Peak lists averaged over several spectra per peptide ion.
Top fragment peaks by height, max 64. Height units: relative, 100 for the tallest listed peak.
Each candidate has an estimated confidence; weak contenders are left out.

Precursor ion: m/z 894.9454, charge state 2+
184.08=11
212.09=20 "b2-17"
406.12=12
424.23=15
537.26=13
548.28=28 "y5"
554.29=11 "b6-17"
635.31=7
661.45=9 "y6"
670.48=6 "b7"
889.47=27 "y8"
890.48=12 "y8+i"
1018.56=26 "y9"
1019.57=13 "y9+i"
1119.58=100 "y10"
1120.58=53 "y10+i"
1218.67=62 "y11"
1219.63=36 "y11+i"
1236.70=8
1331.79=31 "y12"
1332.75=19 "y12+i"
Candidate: NNASALVTENNLTTGNR 90%
Modified residues: none | Elemental formula: C71H121N25O29 | Intensity explained: 87% | Residues the ladder does not order: N1-A5, T13-R17

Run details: Organism: Zea mays. Fragmentation | HCD. Low-resolution MS/MS; allow 0.5 m/z on fragment masses.